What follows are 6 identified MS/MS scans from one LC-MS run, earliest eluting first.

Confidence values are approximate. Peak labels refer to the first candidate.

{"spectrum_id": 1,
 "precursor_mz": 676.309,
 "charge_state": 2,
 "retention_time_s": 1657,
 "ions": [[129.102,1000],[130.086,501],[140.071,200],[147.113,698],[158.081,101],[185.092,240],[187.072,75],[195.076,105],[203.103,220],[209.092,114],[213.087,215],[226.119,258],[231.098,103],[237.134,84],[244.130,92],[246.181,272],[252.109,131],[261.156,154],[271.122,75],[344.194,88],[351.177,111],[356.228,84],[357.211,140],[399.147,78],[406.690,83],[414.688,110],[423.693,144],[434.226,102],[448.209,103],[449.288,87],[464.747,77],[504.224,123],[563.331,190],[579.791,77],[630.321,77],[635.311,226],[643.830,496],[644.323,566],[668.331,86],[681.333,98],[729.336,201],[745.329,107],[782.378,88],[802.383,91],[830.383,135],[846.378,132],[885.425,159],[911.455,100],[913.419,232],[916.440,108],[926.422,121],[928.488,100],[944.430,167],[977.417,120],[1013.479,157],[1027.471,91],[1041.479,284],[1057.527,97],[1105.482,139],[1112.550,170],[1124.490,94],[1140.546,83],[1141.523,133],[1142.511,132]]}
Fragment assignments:
147.113	y1
261.156	y2
231.098	b2
944.430	b8
129.102	y1-H2O
130.086	y1-NH3
244.130	y2-NH3
344.194	y3-CH4SO
928.488	y8-CH4SO
1057.527	y9-CH4SO
213.087	b2-H2O
399.147	b4-H2O
668.331	b6-H2O
926.422	b8-H2O
1027.471	b9-CH4SO
203.103	a2
916.440	a8
Interpretation: ETEGLREEM(+15.99)NK
Confidence: very likely
Modified residues: oxidation on M9
Bonds covered: 4 of 10

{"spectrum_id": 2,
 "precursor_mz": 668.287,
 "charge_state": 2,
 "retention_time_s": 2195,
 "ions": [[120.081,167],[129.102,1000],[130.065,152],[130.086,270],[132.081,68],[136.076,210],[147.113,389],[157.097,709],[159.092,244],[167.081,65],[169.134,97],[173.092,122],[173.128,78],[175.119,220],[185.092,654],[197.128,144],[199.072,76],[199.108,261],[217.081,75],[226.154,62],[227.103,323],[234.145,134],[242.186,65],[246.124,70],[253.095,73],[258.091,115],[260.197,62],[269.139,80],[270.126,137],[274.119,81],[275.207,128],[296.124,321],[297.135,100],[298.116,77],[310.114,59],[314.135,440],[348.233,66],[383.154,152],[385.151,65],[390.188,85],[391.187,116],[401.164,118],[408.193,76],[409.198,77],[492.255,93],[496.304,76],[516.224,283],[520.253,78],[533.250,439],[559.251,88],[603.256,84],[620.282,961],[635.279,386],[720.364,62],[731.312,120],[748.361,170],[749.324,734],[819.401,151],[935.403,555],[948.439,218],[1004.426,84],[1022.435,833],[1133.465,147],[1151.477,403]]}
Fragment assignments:
175.119	y1
533.250	y4
620.282	y5
749.324	y6
935.403	y7
1022.435	y8
1151.477	y9
185.092	b2
314.135	b3
401.164	b4
516.224	y4-NH3
603.256	y5-NH3
731.312	y6-H2O
1004.426	y8-H2O
1133.465	y9-H2O
167.081	b2-H2O
296.124	b3-H2O
383.154	b4-H2O
157.097	a2
199.072	ES-H2O internal
199.108	PE-CO internal
217.081	ES internal
227.103	PE internal
246.124	SW-CO internal
258.091	PC(+57.02) internal
274.119	SW internal
159.092	imm(W)
Interpretation: SPESWESPC(+57.02)TR
Confidence: near certain
Modified residues: carbamidomethylation on C9
Bonds covered: 7 of 10

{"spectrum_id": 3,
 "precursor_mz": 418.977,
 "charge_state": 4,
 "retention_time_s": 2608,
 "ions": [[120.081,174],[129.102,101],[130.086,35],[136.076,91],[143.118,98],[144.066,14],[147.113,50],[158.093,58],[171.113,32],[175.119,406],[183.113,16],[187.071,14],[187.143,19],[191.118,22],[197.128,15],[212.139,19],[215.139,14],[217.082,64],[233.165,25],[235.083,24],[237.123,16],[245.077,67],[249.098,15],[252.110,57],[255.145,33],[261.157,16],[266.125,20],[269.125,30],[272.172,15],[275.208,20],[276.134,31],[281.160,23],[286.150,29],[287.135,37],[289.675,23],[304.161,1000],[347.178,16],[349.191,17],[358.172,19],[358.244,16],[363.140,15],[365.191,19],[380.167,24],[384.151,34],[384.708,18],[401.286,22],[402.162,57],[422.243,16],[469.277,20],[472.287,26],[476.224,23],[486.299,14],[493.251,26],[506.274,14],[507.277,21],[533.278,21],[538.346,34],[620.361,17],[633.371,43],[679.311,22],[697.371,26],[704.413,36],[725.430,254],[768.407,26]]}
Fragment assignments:
147.113	y1
275.208	y2
422.243	y3
697.371	y5
349.191	y5²⁺
768.407	y6
384.708	y6²⁺
365.191	b3
493.251	b4
129.102	y1-H2O
130.086	y1-NH3
358.244	y3-CH4SO
533.278	y4-NH3
633.371	y5-CH4SO
704.413	y6-CH4SO
476.224	b4-NH3
120.081	imm(F)
Interpretation: LNHQLEGLAFQM(+15.99)KK
Confidence: very likely
Modified residues: oxidation on M12
Bonds covered: 7 of 13

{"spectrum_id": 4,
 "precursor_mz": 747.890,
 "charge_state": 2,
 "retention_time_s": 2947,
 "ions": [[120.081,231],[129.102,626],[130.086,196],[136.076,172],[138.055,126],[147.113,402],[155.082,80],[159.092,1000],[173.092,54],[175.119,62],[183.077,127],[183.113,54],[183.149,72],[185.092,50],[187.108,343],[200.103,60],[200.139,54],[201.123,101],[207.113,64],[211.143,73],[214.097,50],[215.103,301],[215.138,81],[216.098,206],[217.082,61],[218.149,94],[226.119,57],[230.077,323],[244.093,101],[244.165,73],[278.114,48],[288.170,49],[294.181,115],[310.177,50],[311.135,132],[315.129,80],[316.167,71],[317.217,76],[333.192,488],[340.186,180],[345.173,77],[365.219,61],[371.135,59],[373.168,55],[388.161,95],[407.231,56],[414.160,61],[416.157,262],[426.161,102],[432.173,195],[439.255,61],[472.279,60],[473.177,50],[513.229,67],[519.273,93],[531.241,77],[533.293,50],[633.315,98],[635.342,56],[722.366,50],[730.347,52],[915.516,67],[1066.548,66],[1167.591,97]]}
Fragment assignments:
147.113	y1
294.181	y2
365.219	y3
722.366	y6
1066.548	y9
1167.591	y10
215.103	b2
129.102	y1-H2O
130.086	y1-NH3
310.177	b3-H2O
187.108	a2
120.081	imm(F)
Interpretation: DVITTDKEEVAFK
Confidence: near certain
Modified residues: none
Bonds covered: 7 of 12

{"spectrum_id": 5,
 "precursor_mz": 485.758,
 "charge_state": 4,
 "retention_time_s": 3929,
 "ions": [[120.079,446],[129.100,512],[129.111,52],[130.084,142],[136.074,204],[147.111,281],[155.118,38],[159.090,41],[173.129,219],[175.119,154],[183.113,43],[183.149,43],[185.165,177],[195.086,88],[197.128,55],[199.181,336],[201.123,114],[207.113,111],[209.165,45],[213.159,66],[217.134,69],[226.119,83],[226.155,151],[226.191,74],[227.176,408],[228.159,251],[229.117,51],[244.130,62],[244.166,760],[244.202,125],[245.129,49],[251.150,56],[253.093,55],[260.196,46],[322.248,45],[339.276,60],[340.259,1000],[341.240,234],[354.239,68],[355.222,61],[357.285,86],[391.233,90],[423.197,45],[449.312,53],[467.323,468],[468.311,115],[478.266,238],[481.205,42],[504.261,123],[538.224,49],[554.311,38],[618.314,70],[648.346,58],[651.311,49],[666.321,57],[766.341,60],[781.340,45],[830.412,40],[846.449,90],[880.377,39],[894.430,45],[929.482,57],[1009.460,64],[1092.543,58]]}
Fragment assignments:
147.111	y1
244.166	y2
391.233	y3
478.266	y4
227.176	b2
504.261	b9²⁺
618.314	b11²⁺
130.084	y1-NH3
226.155	y2-H2O
209.165	b2-H2O
199.181	a2
423.197	DGIH internal
481.205	HDLD internal
120.079	imm(F)
Interpretation: IIDKDGIHDLDNISFPK
Confidence: very likely
Modified residues: none
Bonds covered: 7 of 16

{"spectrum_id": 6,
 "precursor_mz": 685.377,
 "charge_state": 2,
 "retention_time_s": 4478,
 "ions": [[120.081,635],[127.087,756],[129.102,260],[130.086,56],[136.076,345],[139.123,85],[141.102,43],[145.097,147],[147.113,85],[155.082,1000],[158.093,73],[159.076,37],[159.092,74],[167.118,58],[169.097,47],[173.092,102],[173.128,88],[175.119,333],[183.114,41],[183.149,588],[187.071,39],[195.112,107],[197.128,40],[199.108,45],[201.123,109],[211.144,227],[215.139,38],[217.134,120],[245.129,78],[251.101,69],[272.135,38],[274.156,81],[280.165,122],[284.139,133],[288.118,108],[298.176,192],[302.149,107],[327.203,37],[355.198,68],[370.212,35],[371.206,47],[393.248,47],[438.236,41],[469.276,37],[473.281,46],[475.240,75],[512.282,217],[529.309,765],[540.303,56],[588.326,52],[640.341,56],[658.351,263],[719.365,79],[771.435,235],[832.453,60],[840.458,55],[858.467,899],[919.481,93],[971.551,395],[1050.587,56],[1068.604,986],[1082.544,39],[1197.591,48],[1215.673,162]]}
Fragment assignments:
175.119	y1
529.309	y5
658.351	y6
771.435	y7
858.467	y8
971.551	y9
1068.604	y10
1215.673	y11
155.082	b2
302.149	b3
512.282	b5
158.093	y1-NH3
640.341	y6-H2O
840.458	y8-H2O
1050.587	y10-H2O
284.139	b3-H2O
127.087	a2
274.156	a3
159.076	TG internal
173.128	LS-CO internal
183.114	LS-H2O internal
183.149	PL-CO internal
199.108	PT internal
201.123	LS internal
211.144	PL internal
217.134	PF-CO internal
245.129	PF internal
280.165	PLS-H2O internal
298.176	PLS internal
355.198	PTGV internal
540.303	PLSIE internal
120.081	imm(F)
Interpretation: GPFPLSIEPTGVR
Confidence: near certain
Modified residues: none
Bonds covered: 8 of 12

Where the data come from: enzyme=trypsin. Acquisition was done on Q Exactive.